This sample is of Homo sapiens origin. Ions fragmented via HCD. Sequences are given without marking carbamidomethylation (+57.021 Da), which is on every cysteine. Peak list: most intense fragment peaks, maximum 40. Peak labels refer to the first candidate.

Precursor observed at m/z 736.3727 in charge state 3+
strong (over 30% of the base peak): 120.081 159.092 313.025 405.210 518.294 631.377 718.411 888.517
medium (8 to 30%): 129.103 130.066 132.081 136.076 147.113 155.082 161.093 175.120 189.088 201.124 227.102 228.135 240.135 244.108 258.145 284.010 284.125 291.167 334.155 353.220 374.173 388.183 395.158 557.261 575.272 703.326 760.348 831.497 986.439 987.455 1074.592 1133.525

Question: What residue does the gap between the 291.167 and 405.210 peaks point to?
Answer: The two peaks differ by 114.043; this matches asparagine (N), residue mass 114.043.

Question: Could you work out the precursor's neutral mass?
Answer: Computed: 2206.096 Da. Method: (m/z − 1.00728) × 3.

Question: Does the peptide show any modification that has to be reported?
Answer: No.

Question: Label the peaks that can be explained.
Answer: {"F immonium": 120.081, "y1-H2O+": 129.103, "y1+": 147.113, "int(GP)": 155.082, "W immonium": 159.092, "a2+": 161.093, "b2+": 189.088, "int(LS)": 201.124, "int(PE)": 227.102, "int(IN)": 228.135, "int(EK-H2O)": 240.135, "int(WG)": 244.108, "int(EK)": 258.145, "int(GPE)": 284.125, "y3+": 291.167, "int(FW)": 334.155, "int(PEF)": 374.173, "y4-NH3+": 388.183, "y4+": 405.210, "y5+": 518.294, "b5-H2O+": 557.261, "b5+": 575.272, "y6+": 631.377, "b6+": 703.326, "y7+": 718.411, "b7+": 760.348, "y8+": 831.497, "y9+": 888.517, "b9+": 986.439, "y10+": 1074.592, "b10+": 1133.525}

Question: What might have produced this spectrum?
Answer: TSEKEQGPEFWGLSLINSGK (very high, 99%)

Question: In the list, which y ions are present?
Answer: y1, y3, y4, y5, y6, y7, y8, y9 and y10.